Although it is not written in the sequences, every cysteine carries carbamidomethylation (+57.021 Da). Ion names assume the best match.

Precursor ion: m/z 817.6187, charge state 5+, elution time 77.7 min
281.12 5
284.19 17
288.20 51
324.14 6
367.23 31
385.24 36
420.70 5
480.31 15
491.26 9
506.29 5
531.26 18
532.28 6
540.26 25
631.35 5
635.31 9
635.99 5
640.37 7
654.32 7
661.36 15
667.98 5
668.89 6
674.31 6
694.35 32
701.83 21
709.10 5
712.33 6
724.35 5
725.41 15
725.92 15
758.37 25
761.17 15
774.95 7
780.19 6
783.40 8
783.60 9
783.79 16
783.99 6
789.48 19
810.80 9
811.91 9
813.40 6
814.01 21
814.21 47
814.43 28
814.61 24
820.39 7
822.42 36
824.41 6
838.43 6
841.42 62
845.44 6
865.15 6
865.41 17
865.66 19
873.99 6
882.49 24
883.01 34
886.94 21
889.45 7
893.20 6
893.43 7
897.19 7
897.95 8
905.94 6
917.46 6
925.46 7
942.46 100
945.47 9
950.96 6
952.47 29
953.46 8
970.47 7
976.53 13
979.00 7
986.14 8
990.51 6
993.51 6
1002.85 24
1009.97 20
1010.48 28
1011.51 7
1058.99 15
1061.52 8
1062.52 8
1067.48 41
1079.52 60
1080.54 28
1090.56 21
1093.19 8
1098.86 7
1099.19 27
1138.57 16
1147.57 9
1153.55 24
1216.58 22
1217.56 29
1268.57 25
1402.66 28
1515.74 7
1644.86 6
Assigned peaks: [(288.20, "y2"), (694.35, "y5"), (841.42, "y6"), (942.46, "y7"), (1079.52, "y8"), (540.26, "y8 2+"), (1216.58, "y9"), (1402.66, "y10"), (701.83, "y10 2+"), (1515.74, "y11"), (758.37, "y11 2+"), (822.42, "y12 2+"), (886.94, "y13 2+"), (952.47, "y14 2+"), (635.31, "y14 3+"), (1009.97, "y15 2+"), (1067.48, "y16 2+"), (1217.56, "y18 2+"), (1098.86, "y26 3+"), (284.19, "b3"), (385.24, "b4"), (789.48, "b7"), (774.95, "b14 2+"), (882.49, "b16 2+"), (1090.56, "b19 2+"), (1061.52, "y8-H2O"), (531.26, "y8-H2O 2+"), (1058.99, "y16-NH3 2+"), (367.23, "b4-H2O"), (480.31, "b5-H2O"), (873.99, "b16-NH3 2+"), (1147.57, "b20-NH3 2+"), (814.01, "precursor-NH3 5+"), (324.14, "int. WH"), (506.29, "int. TLKY"), (814.21, "precursor-NH3 5+ isotope"), (1010.48, "y15 2+ isotope"), (1062.52, "y8-H2O isotope"), (1099.19, "y26 3+ isotope")]
Candidate peptides: {"GILTLKYPIEHGIITNWDDMEKIWHHTFYNELR selected as M+1": "fairly confident, 90%"}
Mods: none | Formula: C190H280N48O51S | Explained intensity: 61% | Cleavages seen: 19 of 32 | Observed mass: 4083.057 Da (M+1 peak)

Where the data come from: Origin (species): Homo sapiens. The digesting enzyme was trypsin. Dissociation method: HCD.